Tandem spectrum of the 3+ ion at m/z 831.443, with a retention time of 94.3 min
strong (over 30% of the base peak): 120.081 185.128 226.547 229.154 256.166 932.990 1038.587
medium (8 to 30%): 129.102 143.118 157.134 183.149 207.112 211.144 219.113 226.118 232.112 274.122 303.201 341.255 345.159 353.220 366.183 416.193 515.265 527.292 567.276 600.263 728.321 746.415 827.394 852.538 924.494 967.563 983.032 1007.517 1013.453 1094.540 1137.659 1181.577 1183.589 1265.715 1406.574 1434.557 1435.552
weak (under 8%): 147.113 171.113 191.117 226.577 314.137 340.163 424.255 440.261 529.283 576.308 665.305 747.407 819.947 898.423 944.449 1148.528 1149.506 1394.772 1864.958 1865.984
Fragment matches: 932.990 = y18 2+, 229.154 = y2-NH3, 256.166 = b3, 1038.587 = y10, 185.128 = b2, 157.134 = a2, 527.292 = y5, 1137.659 = y11, 345.159 = int AIC[Carbamidomethyl], 924.494 = y18-NH3 2+, 1265.715 = y12, 967.563 = y9, 600.263 = int PESSAQ, 129.102 = y1-H2O, 416.193 = int AAIC[Carbamidomethyl], 852.538 = y8, 303.201 = y3, 147.113 = y1, 1864.958 = y18, 819.947 = y16 2+, 440.261 = y4, 529.283 = b5
Best hit: IAAIC[Carbamidomethyl]VPESSAQQVADLLVSHGVK
Confidence in the match: 99%
Share of listed intensity explained: 43%; Cleavages seen: 14 of 23; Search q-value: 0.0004; Taxon: Fervidobacterium changbaicum; Stretches of unproven order: I1-A2, I4-C5, P7-E8, S9-Q12, L17-V19, G22-V23

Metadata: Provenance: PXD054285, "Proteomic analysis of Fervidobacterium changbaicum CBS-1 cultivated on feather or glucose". The sample derives from Fervidobacterium changbaicum. Recorded for this sample: strain: CBS-1; genome: CP026721. Enzyme: trypsin. The instrument used was Orbitrap Exploris 480.